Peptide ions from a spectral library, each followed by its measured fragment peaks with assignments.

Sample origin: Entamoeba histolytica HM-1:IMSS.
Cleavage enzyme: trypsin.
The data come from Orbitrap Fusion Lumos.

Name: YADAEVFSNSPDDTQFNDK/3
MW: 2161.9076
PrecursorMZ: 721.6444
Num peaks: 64
159.076 9
175.118 9
185.092 8
187.071 14
201.087 13
202.082 20
207.113 60 a2
213.087 10
235.108 37 b2
242.150 12
244.213 51
245.095 14
262.139 11 y2
289.113 9 internal-SNS
300.203 35
304.132 8
316.114 28 internal-DAE
320.091 10
328.114 12 internal-PDD
350.135 23 b3
358.177 10 y3-H2O
376.184 21 y3
377.111 8
387.151 11 internal-ADAE
412.184 14
415.179 10 internal-DAEV
421.171 9 b4
422.207 16
448.186 18
476.180 11
487.262 77
521.279 11
523.252 29 y4
540.237 49 y9 2+
550.213 22 b5
557.219 8 internal-PDDTQ
567.219 100
581.293 8
621.287 8 a6
629.338 11
634.282 8 y5-NH3
649.283 23 b6
651.308 11 y5
661.367 15
676.311 11
690.364 8
693.339 41
725.366 31
752.357 21 y6
774.451 12
815.414 8
838.452 16
867.383 20 y7
885.478 8
902.509 13
933.353 9
949.482 16
966.505 19
982.411 30 y8
1061.461 11 y9-H2O
1079.462 78 y9
1166.493 15 y10
1202.612 8
1350.553 10 y12-NH3
Assignment confidence: 0.99